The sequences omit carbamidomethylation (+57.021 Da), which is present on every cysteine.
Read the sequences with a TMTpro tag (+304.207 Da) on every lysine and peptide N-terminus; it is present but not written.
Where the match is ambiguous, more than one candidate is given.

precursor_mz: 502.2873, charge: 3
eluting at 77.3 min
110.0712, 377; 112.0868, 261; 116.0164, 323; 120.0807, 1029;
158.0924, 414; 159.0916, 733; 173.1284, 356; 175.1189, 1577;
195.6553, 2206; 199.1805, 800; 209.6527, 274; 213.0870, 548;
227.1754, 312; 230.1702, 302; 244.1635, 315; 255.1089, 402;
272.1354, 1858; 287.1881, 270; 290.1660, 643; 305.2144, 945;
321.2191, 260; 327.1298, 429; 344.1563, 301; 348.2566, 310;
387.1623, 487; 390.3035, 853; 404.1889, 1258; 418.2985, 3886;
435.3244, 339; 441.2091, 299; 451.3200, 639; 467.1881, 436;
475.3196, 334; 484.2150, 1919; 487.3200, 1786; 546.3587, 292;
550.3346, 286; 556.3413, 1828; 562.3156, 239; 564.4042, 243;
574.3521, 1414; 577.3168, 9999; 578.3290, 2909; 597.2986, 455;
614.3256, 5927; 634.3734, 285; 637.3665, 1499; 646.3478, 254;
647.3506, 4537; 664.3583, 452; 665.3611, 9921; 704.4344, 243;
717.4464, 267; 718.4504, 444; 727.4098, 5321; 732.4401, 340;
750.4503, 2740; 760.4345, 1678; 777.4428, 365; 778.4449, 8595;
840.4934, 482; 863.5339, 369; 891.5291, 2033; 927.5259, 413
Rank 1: ICSLILPDNR, confident
PTMs: only the fixed ones | Theoretical neutral mass: 1503.8404 Da | Precursor mass error: -0.2 ppm | Explained intensity: 69% | Backbone bonds with an ion: 7 of 9 | Protein match: Importin 4 (Predicted), isoform CRA_b (Ipo4, A6KH24) | Residues: 1026-1035 | Taxon: Rattus norvegicus | Precursor neutral mass: 1503.840 Da | Residues the ladder does not order: L6-P7, D8-N9
Fragment assignments:
110.0712, 377 ?; 112.0868, 261 imm R-NH3; 116.0164, 323 ?; 120.0807, 1029 ?;
158.0924, 414 y1-NH3; 159.0916, 733 ?; 173.1284, 356 ?; 175.1189, 1577 y1;
195.6553, 2206 ?; 199.1805, 800 int LI-CO; 209.6527, 274 ?; 213.0870, 548 int PD;
227.1754, 312 int LI; 230.1702, 302 ?; 244.1635, 315 ?; 255.1089, 402 ?;
272.1354, 1858 y2-NH3; 287.1881, 270 ?; 290.1660, 643 ?; 305.2144, 945 cleaved tag;
321.2191, 260 ?; 327.1298, 429 int PDN; 344.1563, 301 ?; 348.2566, 310 ?;
387.1623, 487 y3-NH3; 390.3035, 853 a1; 404.1889, 1258 y3; 418.2985, 3886 b1;
435.3244, 339 ?; 441.2091, 299 ?; 451.3200, 639 ?; 467.1881, 436 ?;
475.3196, 334 ?; 484.2150, 1919 y4-NH3; 487.3200, 1786 ?; 546.3587, 292 ?;
550.3346, 286 a2; 556.3413, 1828 ?; 562.3156, 239 ?; 564.4042, 243 ?;
574.3521, 1414 ?; 577.3168, 9999 ?; 578.3290, 2909 b2; 597.2986, 455 y5-NH3;
614.3256, 5927 y5; 634.3734, 285 ?; 637.3665, 1499 a3; 646.3478, 254 ?;
647.3506, 4537 b3-H2O; 664.3583, 452 ?; 665.3611, 9921 b3; 704.4344, 243 ?;
717.4464, 267 ?; 718.4504, 444 ?; 727.4098, 5321 y6; 732.4401, 340 ?;
750.4503, 2740 a4; 760.4345, 1678 b4-H2O; 777.4428, 365 ?; 778.4449, 8595 b4;
840.4934, 482 y7; 863.5339, 369 a5; 891.5291, 2033 b5; 927.5259, 413 y8

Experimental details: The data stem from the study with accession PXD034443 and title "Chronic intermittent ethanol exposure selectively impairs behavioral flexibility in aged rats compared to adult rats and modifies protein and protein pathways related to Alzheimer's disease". The sample derives from Rattus norvegicus. Sample conditions: material: hippocampus; time: young adult (8 weeks old at start); tmt mix: ethanol gavage and water gavage rats; fraction: 13. Cleavage enzyme: trypsin. Instrument = Q Exactive HF.